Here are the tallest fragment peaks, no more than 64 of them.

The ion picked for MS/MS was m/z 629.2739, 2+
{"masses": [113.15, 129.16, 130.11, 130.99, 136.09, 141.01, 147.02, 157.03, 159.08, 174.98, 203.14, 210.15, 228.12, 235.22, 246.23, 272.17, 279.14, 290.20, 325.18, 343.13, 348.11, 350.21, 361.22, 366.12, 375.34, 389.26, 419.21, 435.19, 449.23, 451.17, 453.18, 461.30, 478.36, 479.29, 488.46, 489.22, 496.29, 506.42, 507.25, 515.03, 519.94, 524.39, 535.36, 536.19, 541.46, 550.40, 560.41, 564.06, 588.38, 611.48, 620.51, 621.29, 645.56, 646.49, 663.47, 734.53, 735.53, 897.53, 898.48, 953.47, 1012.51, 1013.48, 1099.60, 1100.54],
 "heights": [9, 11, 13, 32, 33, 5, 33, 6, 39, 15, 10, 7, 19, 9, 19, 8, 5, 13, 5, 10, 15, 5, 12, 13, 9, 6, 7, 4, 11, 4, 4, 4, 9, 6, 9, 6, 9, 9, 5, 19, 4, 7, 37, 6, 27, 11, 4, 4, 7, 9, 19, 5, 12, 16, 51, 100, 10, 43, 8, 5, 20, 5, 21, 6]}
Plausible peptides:
- ASSDYAQC[Carbamidomethyl]EVK (firm, 99%)
Mass error: -0.9 ppm | Share of listed intensity explained: 68% | Bonds covered: 7 of 10 | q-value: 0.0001 | Order not fixed by the main ion series: A1-S2, S3-D4, E9-V10
Peak assignments: 129.16 = y1-18, 130.11 = y1-17, 130.99 = a2, 136.09 = imm. Y, 147.02 = y1, 159.08 = b2, 228.12 = b3-18, 246.23 = b3 or y2, 343.13 = b4-18, 361.22 = b4, 375.34 = y3, 449.23 = y7^2, 496.29 = a5, 524.39 = b5, 535.36 = y4, 536.19 = y4 iso1, 541.46 = y9-18^2, 550.40 = y9^2, 620.51 = prec-18^2, 663.47 = y5, 734.53 = y6, 735.53 = y6 iso1, 897.53 = y7, 898.48 = y7 iso1, 1012.51 = y8 or b9, 1099.60 = y9, 1100.54 = y9 iso1

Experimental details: The biological source of the sample is Methylorubrum extorquens PA1. Proteins were proteolysed with trypsin. Instrument: Orbitrap Fusion; fragmentation: HCD. Fragment m/z values are accurate only to about 0.5.